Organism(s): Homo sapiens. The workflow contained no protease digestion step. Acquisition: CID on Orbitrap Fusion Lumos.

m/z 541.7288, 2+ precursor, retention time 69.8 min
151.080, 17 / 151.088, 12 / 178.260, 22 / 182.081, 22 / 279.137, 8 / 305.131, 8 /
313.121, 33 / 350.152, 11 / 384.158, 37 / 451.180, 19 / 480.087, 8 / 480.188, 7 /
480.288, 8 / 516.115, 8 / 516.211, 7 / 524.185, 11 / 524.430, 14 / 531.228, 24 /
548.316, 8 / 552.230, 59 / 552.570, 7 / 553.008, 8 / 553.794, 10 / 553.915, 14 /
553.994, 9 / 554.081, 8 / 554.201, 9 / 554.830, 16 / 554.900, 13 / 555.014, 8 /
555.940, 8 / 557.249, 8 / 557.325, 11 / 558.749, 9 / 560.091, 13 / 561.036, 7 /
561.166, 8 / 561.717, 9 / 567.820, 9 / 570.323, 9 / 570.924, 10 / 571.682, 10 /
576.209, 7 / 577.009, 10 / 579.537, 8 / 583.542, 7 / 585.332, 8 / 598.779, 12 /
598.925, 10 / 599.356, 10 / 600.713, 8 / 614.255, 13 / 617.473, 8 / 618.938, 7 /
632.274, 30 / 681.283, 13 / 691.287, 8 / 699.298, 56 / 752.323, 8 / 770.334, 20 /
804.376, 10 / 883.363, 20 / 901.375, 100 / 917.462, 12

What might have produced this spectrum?
ATDYTFAMY
Reliability: secure
Close rivals: -

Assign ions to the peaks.
  182.081 y1
  313.121 y2
  350.152 int FAM
  384.158 y3
  451.180 b4
  531.228 y4
  552.230 b5
  632.274 y5
  681.283 b6-H2O
  699.298 b6
  752.323 b7-H2O
  770.334 b7
  883.363 b8-H2O
  901.375 b8

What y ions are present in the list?
y1, y2, y3, y4 and y5.

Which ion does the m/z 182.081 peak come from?
m/z 182.081 is y1: the last residue (Y), charge 1+.